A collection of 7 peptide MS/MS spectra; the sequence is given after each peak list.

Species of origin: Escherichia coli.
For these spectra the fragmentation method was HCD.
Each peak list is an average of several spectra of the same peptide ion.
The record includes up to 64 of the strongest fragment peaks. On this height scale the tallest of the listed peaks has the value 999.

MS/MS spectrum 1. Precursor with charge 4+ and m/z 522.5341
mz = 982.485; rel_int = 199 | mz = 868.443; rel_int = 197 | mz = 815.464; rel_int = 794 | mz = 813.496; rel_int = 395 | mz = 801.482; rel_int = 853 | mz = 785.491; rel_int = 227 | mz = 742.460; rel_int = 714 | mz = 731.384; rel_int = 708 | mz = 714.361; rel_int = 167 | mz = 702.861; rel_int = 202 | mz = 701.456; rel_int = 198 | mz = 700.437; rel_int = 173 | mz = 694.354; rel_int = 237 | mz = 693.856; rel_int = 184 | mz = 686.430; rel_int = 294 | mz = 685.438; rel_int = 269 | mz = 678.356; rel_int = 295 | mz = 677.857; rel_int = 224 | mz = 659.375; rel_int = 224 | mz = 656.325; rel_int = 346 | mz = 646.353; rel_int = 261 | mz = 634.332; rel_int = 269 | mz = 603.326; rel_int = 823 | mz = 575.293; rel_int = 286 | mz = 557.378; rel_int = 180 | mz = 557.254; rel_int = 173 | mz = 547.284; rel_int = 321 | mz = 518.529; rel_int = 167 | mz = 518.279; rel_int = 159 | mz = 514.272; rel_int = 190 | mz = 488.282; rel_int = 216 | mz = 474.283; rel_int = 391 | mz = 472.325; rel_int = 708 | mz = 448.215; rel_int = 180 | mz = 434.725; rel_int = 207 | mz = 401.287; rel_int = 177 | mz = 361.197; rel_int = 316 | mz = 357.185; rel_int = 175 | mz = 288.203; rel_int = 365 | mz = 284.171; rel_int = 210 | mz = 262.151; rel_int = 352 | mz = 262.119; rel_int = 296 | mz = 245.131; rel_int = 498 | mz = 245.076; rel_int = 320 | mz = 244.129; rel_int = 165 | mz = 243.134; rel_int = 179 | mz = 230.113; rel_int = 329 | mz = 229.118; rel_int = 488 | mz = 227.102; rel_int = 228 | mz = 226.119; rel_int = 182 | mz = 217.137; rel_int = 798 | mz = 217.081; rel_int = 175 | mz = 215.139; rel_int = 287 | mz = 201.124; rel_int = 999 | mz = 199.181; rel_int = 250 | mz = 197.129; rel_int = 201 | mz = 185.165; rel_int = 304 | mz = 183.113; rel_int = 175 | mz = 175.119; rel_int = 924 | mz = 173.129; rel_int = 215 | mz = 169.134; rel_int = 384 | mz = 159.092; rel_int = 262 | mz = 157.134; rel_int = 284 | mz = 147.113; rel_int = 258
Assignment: KDILNVHTAINHQEIWR
Estimated confidence: very high
Fragment ions:
* 175.119 = y1
* 361.197 = y2
* 474.283 = y3
* 603.326 = y4
* 731.384 = y5
* 868.443 = y6
* 434.725 = y6++
* 982.485 = y7
* 634.332 = y10++
* 702.861 = y11++
* 244.129 = b2
* 714.361 = y5-NH3
* 575.293 = y9-NH3++
* 693.856 = y11-H2O++
* 694.354 = y11-NH3++
* 226.119 = b2-H2O
* 227.102 = b2-NH3
* 518.279 = precursor-NH3++++
* 159.092 = W immonium
* 518.529 = precursor-NH3++++ isotope

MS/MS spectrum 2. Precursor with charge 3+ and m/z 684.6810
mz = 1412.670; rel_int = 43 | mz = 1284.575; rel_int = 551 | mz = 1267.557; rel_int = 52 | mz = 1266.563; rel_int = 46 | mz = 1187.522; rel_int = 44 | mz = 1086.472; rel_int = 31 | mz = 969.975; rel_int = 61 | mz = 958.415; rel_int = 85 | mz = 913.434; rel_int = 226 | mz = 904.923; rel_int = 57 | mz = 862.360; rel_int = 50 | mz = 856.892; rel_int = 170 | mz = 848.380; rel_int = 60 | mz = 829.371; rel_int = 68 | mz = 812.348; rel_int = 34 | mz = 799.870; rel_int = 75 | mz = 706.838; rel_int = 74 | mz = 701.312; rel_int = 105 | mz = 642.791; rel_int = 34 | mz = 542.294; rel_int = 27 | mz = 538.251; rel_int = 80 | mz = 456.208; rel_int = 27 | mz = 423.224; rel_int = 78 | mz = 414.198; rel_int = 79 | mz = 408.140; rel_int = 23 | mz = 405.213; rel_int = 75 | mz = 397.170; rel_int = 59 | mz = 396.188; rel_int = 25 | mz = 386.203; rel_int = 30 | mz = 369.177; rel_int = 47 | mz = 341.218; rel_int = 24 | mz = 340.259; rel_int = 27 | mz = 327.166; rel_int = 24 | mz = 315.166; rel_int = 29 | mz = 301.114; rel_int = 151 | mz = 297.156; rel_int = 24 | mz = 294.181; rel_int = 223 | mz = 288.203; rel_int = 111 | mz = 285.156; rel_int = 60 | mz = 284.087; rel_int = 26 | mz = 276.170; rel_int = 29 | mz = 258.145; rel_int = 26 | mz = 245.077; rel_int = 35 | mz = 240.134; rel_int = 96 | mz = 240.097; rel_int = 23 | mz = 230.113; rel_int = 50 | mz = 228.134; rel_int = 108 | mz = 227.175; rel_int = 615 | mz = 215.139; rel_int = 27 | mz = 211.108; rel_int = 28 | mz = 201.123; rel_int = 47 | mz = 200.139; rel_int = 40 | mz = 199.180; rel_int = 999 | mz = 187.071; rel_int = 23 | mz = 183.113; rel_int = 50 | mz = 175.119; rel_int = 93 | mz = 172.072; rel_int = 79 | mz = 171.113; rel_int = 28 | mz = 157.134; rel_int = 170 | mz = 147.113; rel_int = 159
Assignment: ILLNGEKPTQEQYDEFK
Estimated confidence: very high
Fragment ions:
* 147.113 = y1
* 294.181 = y2
* 423.224 = y3
* 538.251 = y4
* 701.312 = y5
* 829.371 = y6
* 958.415 = y7
* 1086.472 = y8
* 1187.522 = y9
* 1284.575 = y10
* 642.791 = y10++
* 1412.670 = y11
* 706.838 = y11++
* 799.870 = y13++
* 856.892 = y14++
* 913.434 = y15++
* 969.975 = y16++
* 227.175 = b2
* 340.259 = b3
* 276.170 = y2-H2O
* 405.213 = y3-H2O
* 812.348 = y6-NH3
* 1266.563 = y10-H2O
* 1267.557 = y10-NH3
* 848.380 = y14-NH3++
* 904.923 = y15-NH3++
* 199.180 = a2
* 172.072 = int. NG
* 187.071 = int. GE
* 200.139 = int. LN-CO
* 228.134 = int. LN
* 230.113 = int. TQ
* 240.134 = int. EK-H2O
* 245.077 = int. DE
* 258.145 = int. EK
* 285.156 = int. LNG
* 297.156 = int. GEK-H2O
* 301.114 = int. NGE
* 315.166 = int. GEK
* 327.166 = int. PTQ
* 341.218 = int. LLN
* 408.140 = int. YDE
* 414.198 = int. LNGE
* 456.208 = int. PTQE

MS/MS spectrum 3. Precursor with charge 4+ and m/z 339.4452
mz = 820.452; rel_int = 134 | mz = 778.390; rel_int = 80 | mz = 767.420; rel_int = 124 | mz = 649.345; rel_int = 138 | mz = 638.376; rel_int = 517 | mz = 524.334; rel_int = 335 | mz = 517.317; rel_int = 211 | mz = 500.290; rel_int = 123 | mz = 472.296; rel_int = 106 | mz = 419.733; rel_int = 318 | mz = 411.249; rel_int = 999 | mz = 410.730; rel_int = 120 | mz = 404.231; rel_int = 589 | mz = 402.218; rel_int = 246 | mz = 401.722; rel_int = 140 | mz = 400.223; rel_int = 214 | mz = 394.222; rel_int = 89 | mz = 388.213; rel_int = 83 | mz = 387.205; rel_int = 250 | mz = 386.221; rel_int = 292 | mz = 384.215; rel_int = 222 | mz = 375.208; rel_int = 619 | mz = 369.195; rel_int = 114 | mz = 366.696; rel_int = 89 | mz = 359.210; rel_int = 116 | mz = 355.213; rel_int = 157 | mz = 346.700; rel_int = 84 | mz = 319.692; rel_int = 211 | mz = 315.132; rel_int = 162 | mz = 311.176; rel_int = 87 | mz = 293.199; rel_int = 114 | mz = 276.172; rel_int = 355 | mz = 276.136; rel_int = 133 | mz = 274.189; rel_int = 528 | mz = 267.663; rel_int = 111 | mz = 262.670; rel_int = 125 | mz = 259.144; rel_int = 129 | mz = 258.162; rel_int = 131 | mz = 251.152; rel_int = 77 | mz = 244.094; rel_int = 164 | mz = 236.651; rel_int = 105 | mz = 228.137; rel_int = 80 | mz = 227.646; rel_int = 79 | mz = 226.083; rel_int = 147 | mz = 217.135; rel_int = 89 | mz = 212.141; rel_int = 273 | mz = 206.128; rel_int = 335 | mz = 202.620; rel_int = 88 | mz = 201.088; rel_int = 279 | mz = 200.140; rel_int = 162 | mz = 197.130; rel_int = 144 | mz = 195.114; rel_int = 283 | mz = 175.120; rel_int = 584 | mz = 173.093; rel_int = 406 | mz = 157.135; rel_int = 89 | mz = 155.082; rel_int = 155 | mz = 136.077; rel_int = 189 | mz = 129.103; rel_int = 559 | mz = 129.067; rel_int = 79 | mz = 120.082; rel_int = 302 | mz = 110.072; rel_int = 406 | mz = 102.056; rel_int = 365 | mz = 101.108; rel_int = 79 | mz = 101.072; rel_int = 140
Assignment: KFQLAENIHVR
Estimated confidence: very high
Fragment ions:
* 175.120 = y1
* 274.189 = y2
* 411.249 = y3
* 206.128 = y3++
* 524.334 = y4
* 262.670 = y4++
* 638.376 = y5
* 319.692 = y5++
* 767.420 = y6
* 384.215 = y6++
* 419.733 = y7++
* 276.172 = b2
* 404.231 = b3
* 202.620 = b3++
* 517.317 = b4
* 394.222 = b10+++
* 311.176 = y5-NH3++
* 375.208 = y6-H2O++
* 820.452 = y7-H2O
* 410.730 = y7-H2O++
* 258.162 = b2-H2O
* 259.144 = b2-NH3
* 386.221 = b3-H2O
* 387.205 = b3-NH3
* 500.290 = b4-NH3
* 101.108 = a1
* 173.093 = int. AE-CO
* 200.140 = int. NI-CO
* 201.088 = int. AE
* 226.083 = int. EN-H2O
* 228.137 = int. NI
* 244.094 = int. EN
* 251.152 = int. IH
* 276.136 = int. FQ
* 315.132 = int. AEN
* 101.072 = Q immonium
* 102.056 = E immonium
* 110.072 = H immonium
* 120.082 = F immonium
* 388.213 = b3-NH3 isotope

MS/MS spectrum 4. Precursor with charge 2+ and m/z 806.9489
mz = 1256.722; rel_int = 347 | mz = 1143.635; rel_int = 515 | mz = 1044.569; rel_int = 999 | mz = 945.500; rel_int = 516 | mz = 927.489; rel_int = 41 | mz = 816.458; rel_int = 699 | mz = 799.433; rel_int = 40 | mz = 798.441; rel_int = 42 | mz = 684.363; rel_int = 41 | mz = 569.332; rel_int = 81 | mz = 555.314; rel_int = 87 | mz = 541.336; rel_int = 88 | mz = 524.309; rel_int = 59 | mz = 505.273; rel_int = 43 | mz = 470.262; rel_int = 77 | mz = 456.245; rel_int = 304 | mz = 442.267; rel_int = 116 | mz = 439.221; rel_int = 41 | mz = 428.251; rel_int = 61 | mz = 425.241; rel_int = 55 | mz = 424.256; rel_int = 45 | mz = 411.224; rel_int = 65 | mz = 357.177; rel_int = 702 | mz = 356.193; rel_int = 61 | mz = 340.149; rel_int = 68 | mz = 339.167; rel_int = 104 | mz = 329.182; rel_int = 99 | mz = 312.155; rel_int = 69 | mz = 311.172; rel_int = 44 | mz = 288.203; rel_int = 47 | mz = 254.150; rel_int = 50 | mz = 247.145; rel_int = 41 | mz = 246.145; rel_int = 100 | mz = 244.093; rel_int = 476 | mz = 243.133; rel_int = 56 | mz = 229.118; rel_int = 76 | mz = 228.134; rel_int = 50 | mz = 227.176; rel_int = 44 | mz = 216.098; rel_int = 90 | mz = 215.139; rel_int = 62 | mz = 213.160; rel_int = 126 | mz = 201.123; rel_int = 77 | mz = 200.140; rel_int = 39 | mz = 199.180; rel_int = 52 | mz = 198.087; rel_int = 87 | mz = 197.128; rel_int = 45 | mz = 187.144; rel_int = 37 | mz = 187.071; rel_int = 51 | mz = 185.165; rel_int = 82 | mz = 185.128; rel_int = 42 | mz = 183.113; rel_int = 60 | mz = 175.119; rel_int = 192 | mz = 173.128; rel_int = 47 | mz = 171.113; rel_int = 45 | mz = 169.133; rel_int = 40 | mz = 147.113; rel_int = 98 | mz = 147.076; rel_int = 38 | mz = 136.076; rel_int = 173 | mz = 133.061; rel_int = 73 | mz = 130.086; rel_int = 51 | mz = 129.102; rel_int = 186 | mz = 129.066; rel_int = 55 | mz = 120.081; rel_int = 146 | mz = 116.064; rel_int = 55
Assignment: IN(+0.98)QLVVEPTLQTTR
Estimated confidence: very high
Fragment ions:
* 175.119 = y1
* 505.273 = y4
* 816.458 = y7
* 945.500 = y8
* 1044.569 = y9
* 1143.635 = y10
* 1256.722 = y11
* 229.118 = b2
* 357.177 = b3
* 470.262 = b4
* 569.332 = b5
* 799.433 = y7-NH3
* 927.489 = y8-H2O
* 339.167 = b3-H2O
* 340.149 = b3-NH3
* 201.123 = a2
* 329.182 = a3
* 442.267 = a4
* 541.336 = a5
* 798.441 = precursor-NH3++
* 185.165 = int. LV-CO
* 187.144 = int. TL-CO
* 197.128 = int. TL-H2O
* 213.160 = int. LV
* 215.139 = int. TL
* 216.098 = int. N(+0.98)Q-CO
* 244.093 = int. N(+0.98)Q
* 425.241 = int. VVEP
* 456.245 = int. N(+0.98)QLV

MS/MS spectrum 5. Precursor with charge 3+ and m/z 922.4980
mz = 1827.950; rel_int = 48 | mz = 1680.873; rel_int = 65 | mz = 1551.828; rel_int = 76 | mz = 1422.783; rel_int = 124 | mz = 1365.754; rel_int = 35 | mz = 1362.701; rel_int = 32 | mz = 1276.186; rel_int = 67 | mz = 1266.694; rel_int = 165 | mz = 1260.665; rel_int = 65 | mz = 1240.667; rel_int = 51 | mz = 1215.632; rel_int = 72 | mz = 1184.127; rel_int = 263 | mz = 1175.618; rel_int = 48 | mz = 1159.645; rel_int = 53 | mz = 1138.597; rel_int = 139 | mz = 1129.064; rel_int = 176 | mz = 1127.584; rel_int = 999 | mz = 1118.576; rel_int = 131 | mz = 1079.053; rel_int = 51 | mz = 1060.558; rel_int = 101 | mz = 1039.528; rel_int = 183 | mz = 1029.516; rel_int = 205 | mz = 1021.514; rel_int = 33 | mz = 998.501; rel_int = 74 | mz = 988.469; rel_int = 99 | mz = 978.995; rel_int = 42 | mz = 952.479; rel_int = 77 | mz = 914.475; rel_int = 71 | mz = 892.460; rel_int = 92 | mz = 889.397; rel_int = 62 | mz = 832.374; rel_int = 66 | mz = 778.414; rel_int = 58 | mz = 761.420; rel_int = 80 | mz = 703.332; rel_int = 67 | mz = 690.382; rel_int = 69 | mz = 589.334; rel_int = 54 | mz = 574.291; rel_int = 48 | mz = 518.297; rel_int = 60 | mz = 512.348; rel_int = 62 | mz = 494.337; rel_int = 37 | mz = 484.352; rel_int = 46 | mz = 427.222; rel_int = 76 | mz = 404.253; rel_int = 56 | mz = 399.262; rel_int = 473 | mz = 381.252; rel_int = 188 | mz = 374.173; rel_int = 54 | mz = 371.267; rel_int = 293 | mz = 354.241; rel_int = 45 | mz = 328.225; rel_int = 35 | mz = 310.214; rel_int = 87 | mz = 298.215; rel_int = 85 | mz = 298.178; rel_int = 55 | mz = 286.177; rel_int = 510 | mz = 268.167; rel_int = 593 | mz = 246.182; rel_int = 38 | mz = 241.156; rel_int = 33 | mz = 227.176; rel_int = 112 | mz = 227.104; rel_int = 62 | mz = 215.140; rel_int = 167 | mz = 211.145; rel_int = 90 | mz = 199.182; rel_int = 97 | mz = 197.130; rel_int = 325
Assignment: ITAILPVTEFEEGVKVFMATANGTVK
Estimated confidence: very high
Fragment ions:
* 246.182 = y2
* 404.253 = y4
* 518.297 = y5
* 589.334 = y6
* 690.382 = y7
* 761.420 = y8
* 892.460 = y9
* 1039.528 = y10
* 1138.597 = y11
* 1266.694 = y12
* 1365.754 = y13
* 1422.783 = y14
* 1551.828 = y15
* 1680.873 = y16
* 1827.950 = y17
* 914.475 = y17++
* 978.995 = y18++
* 1029.516 = y19++
* 1079.053 = y20++
* 1127.584 = y21++
* 1184.127 = y22++
* 1240.667 = y23++
* 1276.186 = y24++
* 215.140 = b2
* 286.177 = b3
* 399.262 = b4
* 512.348 = b5
* 1260.665 = b24++
* 1021.514 = y10-H2O
* 1118.576 = y21-H2O++
* 1175.618 = y22-NH3++
* 197.130 = b2-H2O
* 268.167 = b3-H2O
* 381.252 = b4-H2O
* 494.337 = b5-H2O
* 371.267 = a4
* 484.352 = a5
* 199.182 = int. IL-CO
* 211.145 = int. LP
* 227.176 = int. IL
* 298.178 = int. PVT
* 298.215 = int. AIL
* 310.214 = int. LPV
* 427.222 = int. PVTE
* 574.291 = int. PVTEF
* 703.332 = int. PVTEFE

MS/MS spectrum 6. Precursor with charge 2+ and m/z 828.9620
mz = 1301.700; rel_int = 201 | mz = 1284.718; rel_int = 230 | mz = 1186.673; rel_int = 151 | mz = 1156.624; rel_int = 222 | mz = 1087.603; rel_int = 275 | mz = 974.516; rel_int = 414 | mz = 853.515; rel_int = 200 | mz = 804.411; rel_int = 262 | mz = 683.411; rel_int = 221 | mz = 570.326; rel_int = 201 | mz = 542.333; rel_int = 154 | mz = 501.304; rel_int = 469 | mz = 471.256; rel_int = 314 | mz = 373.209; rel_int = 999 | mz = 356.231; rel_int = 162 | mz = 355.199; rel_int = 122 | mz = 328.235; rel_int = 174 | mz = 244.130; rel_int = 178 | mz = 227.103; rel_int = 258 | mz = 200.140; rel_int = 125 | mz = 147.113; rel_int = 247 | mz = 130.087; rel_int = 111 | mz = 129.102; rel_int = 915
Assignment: KAGVDVLGISTDKPEK
Estimated confidence: very high
Fragment ions:
* 147.113 = y1
* 373.209 = y3
* 501.304 = y4
* 804.411 = y7
* 974.516 = y9
* 1087.603 = y10
* 1186.673 = y11
* 1301.700 = y12
* 200.140 = b2
* 356.231 = b4
* 471.256 = b5
* 570.326 = b6
* 683.411 = b7
* 853.515 = b9
* 1156.624 = b12
* 1284.718 = b13
* 129.102 = y1-H2O
* 130.087 = y1-NH3
* 355.199 = y3-H2O
* 328.235 = a4
* 542.333 = a6
* 227.103 = int. PE
* 244.130 = int. DK

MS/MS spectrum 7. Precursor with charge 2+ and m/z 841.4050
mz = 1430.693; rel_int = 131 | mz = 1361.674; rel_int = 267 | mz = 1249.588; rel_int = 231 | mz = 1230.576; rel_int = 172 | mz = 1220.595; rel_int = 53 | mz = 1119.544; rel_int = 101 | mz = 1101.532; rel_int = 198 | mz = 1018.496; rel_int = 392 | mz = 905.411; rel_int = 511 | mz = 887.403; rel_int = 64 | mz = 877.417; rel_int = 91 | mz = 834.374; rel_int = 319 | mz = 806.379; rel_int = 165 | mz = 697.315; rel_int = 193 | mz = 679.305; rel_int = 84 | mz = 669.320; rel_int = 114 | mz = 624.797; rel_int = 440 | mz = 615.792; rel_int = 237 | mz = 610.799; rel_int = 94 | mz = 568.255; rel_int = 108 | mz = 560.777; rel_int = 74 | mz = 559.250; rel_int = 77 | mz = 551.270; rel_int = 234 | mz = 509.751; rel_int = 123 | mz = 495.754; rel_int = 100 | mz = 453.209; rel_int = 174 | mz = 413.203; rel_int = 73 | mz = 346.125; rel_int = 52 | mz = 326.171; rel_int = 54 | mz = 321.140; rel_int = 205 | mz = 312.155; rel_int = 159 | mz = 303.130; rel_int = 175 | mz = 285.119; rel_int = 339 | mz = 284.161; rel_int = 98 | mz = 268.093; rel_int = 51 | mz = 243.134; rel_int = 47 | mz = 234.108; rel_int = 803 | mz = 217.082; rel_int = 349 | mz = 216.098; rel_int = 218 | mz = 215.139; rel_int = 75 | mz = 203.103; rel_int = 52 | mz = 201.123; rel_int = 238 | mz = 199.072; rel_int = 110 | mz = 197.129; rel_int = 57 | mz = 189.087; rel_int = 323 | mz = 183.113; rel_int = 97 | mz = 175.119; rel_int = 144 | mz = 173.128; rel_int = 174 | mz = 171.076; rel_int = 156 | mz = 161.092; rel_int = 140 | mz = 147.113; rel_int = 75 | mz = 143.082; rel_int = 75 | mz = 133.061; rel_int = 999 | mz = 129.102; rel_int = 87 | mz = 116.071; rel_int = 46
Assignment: ISEETHHALTELSTN
Estimated confidence: very high
Fragment ions:
* 133.061 = y1
* 234.108 = y2
* 321.140 = y3
* 201.123 = b2
* 697.315 = b6
* 834.374 = b7
* 905.411 = b8
* 453.209 = b8++
* 1018.496 = b9
* 509.751 = b9++
* 1119.544 = b10
* 624.797 = b11++
* 1361.674 = b12
* 216.098 = y2-H2O
* 217.082 = y2-NH3
* 303.130 = y3-H2O
* 183.113 = b2-H2O
* 312.155 = b3-H2O
* 679.305 = b6-H2O
* 887.403 = b8-H2O
* 1101.532 = b10-H2O
* 551.270 = b10-H2O++
* 1230.576 = b11-H2O
* 615.792 = b11-H2O++
* 1430.693 = b13-H2O
* 173.128 = a2
* 669.320 = a6
* 806.379 = a7
* 877.417 = a8
* 161.092 = int. ST-CO
* 171.076 = int. ST-H2O
* 189.087 = int. ST
* 197.129 = int. LT-H2O
* 215.139 = int. LT
* 243.134 = int. EL
* 346.125 = int. SEE